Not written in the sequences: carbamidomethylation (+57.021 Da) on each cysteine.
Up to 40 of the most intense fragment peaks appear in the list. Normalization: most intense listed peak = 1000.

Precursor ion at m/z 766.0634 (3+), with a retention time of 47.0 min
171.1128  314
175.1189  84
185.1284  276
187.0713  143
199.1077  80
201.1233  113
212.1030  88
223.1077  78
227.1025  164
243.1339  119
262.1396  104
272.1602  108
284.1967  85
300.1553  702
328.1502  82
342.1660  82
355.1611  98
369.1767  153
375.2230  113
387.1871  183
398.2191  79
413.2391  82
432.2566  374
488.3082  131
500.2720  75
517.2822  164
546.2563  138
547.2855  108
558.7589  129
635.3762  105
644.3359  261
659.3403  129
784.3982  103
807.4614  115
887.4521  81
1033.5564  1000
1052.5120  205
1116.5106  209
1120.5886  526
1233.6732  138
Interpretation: ALLDTAVFHIVPNM(+15.99)NPDGSIR [0.90]
Mass error: +0.1 ppm
Explained intensity: 29%
Backbone bonds with an ion: 7 of 20
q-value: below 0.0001
Protein: Zinc carboxypeptidase (VSAL_II0079, B6EQ65)
Organism: Aliivibrio salmonicida
Fragment annotation:
mz,ion
175.12,y1
185.13,b2
272.16,int(TAV)
387.19,int(DTAV)
398.22,int(FHI)
413.24,b4
432.26,y4
547.29,y5
558.76,y10++
644.34,y6
1052.51,y10-CH4SO
1116.51,y10

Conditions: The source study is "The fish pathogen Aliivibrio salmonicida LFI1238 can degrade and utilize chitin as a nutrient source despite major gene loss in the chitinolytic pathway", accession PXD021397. The biological material was derived from Aliivibrio salmonicida LFI1238. Sample conditions: strain: LFI1238; medium: minimal medium with 1% beta-chitin as sole carbon source; time: mid-exponential phase. Digestion was done with trypsin. Spectra from Q Exactive, fragmentation method HCD.